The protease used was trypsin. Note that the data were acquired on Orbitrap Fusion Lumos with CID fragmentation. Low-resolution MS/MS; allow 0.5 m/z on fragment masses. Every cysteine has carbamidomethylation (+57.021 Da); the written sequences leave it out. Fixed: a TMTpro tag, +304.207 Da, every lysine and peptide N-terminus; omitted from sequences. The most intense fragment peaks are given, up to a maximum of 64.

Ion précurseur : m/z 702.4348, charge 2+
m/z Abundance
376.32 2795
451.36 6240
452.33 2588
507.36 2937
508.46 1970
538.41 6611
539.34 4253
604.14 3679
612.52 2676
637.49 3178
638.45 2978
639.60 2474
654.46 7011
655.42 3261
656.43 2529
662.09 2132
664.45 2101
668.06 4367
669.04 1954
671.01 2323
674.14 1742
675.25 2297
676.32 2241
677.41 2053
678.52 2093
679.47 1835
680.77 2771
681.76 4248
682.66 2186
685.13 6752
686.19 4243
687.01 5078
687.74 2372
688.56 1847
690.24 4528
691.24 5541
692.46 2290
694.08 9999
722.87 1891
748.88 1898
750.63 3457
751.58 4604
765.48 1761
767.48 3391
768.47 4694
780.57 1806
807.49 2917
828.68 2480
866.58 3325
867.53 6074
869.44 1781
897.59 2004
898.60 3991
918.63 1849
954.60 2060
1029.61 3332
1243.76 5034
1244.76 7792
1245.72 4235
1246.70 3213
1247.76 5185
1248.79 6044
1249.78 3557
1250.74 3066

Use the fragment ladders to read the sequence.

Precursor m/z 702.4348, charge 2+, neutral mass 1402.855 Da.

y series | from C-terminus | start H2O + H+ (19.018):
y1 451.36: +432.34 = K(+304.21)
y2 538.41: +87.05 = S
y3 637.49: +99.08 = V
y4 750.63: +113.14 = L/I
y5 897.59: +146.96 = F
Taking the last y ion from MH+ leaves 506.27 = possibly A + M, or D + S, or T + T, after taking off the terminal +304.21 (order not shown)

b series from the N-terminal end, starting value H+ (1.007):
b1 376.32: +375.31 = A with the terminal +304.21
b2 507.36: +131.04 = M
b3 654.46: +147.10 = F
b4 767.48: +113.02 = L/I
b5 866.58: +99.10 = V
Difference between MH+ less water and the last b ion: 519.27 = possibly K(+304.21) + S (order not shown)

Assigned peptide AMFLVSK, theoretical mass 1402.850 Da. Telling L from I takes more than these masses.

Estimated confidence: very high, 99%
Interpreted peaks:
376.32,b1
451.36,y1
452.33,y1 isotope
507.36,b2
538.41,y2
637.49,y3
654.46,b3
655.42,b3 isotope
750.63,y4
767.48,b4
866.58,b5
897.59,y5